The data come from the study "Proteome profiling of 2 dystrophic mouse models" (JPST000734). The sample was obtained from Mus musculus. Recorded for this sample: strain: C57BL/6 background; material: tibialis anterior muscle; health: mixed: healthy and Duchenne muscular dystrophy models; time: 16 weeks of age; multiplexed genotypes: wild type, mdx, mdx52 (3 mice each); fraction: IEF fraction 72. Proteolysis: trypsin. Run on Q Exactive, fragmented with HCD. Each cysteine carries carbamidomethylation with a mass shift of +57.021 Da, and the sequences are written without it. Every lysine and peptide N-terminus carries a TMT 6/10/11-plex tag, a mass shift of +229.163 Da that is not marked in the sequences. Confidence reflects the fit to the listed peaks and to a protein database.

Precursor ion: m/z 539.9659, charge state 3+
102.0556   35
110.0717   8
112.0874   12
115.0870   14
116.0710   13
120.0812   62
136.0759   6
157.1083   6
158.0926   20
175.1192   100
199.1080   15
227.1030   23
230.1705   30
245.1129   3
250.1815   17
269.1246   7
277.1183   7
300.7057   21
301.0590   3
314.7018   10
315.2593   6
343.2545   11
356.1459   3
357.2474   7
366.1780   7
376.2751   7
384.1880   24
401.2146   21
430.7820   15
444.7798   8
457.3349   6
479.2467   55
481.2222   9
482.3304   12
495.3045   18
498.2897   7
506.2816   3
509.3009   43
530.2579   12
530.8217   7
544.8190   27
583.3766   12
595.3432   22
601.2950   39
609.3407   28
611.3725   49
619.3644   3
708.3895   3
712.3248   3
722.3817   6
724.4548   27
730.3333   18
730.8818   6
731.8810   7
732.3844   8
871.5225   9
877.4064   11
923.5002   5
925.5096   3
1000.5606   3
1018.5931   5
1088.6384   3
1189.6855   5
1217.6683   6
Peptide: no peptide assigned
Precursor neutral mass: 1616.876 Da